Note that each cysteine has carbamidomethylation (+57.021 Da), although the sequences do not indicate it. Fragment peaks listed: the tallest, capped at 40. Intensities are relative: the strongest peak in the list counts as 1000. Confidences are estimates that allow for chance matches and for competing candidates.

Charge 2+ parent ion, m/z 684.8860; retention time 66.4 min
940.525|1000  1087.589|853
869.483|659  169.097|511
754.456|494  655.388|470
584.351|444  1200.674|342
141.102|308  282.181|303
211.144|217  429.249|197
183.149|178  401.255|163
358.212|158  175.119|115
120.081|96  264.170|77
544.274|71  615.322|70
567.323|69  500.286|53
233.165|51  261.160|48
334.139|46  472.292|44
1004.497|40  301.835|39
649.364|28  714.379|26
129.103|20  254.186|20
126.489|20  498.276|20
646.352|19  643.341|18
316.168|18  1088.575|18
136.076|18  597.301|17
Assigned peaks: y1 at 175.12 | y5 at 584.35 | y6 at 655.39 | y7 at 754.46 | y8 at 869.48 | y9 at 940.53 | y10 at 1087.59 | y11 at 1200.67 | y12++ at 649.36 | b2 at 169.10 | b3 at 282.18 | b4 at 429.25 | b5 at 500.29 | b7 at 714.38 | y5-NH3 at 567.32 | b3-H2O at 264.17 | b6-H2O at 597.30 | a2 at 141.10 | a3 at 254.19 | a4 at 401.26 | a5 at 472.29 | internal-PL-CO at 183.15 | internal-PL at 211.14 | internal-LF-CO at 233.17 | internal-LF at 261.16 | internal-FAD at 334.14 | internal-PLF at 358.21 | internal-PLFAD at 544.27 | internal-PLFADV at 643.34 | imm F at 120.08
Interpretation: APLFADVAPQLAR
Confidence in the match: 0.99
Modifications: none
Chemical formula: C63H101N17O17
Theoretical neutral mass: 1367.7561 Da
Bond coverage: 9 of 12
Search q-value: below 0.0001
From protein: Enolase-phosphatase E1 (UTR4, A0A8S8ZP40)
Measured neutral mass: 1367.757 Da

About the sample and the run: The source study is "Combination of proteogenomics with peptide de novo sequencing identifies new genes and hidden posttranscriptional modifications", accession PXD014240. The sample comes from Sordaria macrospora. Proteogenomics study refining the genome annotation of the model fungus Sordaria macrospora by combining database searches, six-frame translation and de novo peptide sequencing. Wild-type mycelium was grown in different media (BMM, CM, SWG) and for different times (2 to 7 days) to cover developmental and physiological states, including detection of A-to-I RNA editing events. Conditions of this sample: strain: R19027 (wild type); genotype: wild type; genome: PRJNA391581; material: mycelium; time: 7 days; medium: BMM liquid medium; method: trypsin digestion, pH 8. Digestion: trypsin.